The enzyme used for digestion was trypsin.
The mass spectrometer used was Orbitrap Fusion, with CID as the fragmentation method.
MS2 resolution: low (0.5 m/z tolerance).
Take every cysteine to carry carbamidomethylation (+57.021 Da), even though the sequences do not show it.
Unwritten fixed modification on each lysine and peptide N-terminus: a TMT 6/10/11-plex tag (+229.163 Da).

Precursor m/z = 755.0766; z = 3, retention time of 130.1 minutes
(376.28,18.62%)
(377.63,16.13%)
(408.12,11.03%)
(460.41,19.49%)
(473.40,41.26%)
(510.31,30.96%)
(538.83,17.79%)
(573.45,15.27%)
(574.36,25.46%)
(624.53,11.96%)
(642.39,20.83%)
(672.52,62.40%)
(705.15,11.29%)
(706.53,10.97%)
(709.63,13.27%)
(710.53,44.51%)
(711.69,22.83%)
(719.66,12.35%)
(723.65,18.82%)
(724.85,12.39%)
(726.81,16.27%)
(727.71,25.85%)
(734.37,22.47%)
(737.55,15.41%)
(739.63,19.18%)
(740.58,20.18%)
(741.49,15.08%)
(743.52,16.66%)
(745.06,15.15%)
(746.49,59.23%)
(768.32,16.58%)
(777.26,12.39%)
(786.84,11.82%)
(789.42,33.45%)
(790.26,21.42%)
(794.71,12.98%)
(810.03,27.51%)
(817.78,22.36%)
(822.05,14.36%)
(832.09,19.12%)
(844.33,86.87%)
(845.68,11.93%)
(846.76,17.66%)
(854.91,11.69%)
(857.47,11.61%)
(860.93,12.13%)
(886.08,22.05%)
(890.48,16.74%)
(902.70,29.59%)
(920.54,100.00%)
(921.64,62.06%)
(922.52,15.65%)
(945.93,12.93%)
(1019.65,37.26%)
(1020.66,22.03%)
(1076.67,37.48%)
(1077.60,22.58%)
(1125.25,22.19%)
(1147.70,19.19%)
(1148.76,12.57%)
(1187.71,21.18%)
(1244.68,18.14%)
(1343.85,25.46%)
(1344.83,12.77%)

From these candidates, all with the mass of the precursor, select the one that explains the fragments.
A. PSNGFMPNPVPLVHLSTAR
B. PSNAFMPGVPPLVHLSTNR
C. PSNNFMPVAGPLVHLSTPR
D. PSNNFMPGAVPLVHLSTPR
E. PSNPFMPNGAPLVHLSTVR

Option C: PSNNFMPVAGPLVHLSTPR.

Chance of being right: 99%
Fragment ions: 920.54: b6; 672.52: y13²⁺; 921.64: b6 13C; 710.53: y6; 1076.67: y10; 1019.65: y9; 789.42: b5; 510.31: y9²⁺ or b3-H2O; 902.70: b15²⁺; 574.36: y11²⁺; 1343.85: y13; 711.69: y6 13C; 1077.60: y10 13C; 1020.66: y9 13C; 790.26: b5 13C; 1187.71: b9; 642.39: b4; 460.41: y4; 1147.70: y11; 1244.68: b10; 538.83: y10²⁺; 573.45: y5; 1344.83: y13 13C; 1148.76: y11 13C